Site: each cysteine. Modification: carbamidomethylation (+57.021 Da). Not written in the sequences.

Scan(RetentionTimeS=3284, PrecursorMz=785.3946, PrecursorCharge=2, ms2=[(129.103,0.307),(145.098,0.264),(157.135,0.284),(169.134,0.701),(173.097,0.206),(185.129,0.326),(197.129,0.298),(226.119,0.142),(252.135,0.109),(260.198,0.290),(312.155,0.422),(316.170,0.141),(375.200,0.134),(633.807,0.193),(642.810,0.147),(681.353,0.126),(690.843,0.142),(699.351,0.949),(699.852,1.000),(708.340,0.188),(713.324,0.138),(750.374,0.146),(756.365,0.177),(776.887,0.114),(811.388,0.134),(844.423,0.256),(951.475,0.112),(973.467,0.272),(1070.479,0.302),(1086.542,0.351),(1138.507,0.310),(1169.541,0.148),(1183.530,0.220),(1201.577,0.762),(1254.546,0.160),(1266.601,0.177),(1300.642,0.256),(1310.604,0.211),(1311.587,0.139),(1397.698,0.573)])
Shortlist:
* ATPVDLEYGQVDKL with a sodium ion in place of a proton (+21.982 Da); the site is not settled - 90%
Taxon: Brucella abortus
Precursor neutral mass: 1568.775 Da
Peak identities:
- 145.098: a2
- 169.134: int PV-CO
- 197.129: int PV
- 252.135: b3-H2O
- 260.198: y2
- 312.155: int PVD
- 681.353: y6
- 690.843: y12-NH3^2
- 699.351: y12^2
- 699.852: y12^2 M+1
- 776.887: precursor-NH3^2
- 844.423: y7
- 973.467: y8
- 1086.542: y9
- 1201.577: y10
- 1300.642: y11
- 1310.604: b12
- 1397.698: y12

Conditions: Sampled organism(s): Brucella abortus. Cells were washed, sonicated in lysis buffer, then proteins were reduced, alkylated and trypsin-digested in solution. Nano-LC C18, 195 min gradient, Q Exactive HF, data-dependent top-15 HCD, label-free quantification with Proteome Discoverer/SEQUEST. Sample details: strain: 104-M; material: cells. Cleaved with trypsin.